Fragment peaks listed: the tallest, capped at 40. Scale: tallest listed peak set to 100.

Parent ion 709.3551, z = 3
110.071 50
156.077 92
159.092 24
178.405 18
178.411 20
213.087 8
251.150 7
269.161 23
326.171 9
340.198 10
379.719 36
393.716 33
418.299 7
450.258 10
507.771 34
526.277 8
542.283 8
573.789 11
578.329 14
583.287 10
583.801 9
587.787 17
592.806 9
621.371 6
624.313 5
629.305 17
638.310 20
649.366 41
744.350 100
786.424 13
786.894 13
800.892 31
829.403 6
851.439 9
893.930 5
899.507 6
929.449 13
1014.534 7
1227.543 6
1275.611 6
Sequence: [+304.2071]-LC[+57.0215]AHLDC[+57.0215]TPDIWALH - 99%
Modified residues: a TMTpro tag on the N-terminus, carbamidomethylation on C2 and carbamidomethylation on C7
Formula: C88[13C]7H145N23[15N]2O26S2
Calculated monoisotopic mass: 2125.0410 Da
Precursor mass error: +1.2 ppm
Source protein: Acyl-coenzyme A diphosphatase NUDT19 (NUDT19, A8MXV4)
Residues: 181-195
Organism: Homo sapiens
Precursor neutral mass: 2125.043 Da
Assignments: 156.077 y1, 269.161 y2, 340.198 y3, 526.277 y4, 851.439 y7, 1227.543 y10, 418.299 b1, 578.329 b2, 649.366 b3, 786.424 b4, 393.716 b4++, 899.507 b5, 450.258 b5++, 1014.534 b6, 507.771 b6++, 587.787 b7++, 1275.611 b8, 638.310 b8++, 744.350 b10++, 800.892 b11++, 893.930 b12++, 929.449 b13++, 251.150 y2-H2O, 629.305 b8-H2O++, 621.371 a3, 213.087 internal-PD, 326.171 internal-PDI, 583.287 internal-PDIWA, 110.071 H immonium, 159.092 W immonium

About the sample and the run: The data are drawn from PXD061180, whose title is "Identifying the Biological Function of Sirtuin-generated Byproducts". The biological source of the sample is Homo sapiens. enzyme=trypsin. The spectra come from Orbitrap Fusion Lumos, and fragmentation was by HCD.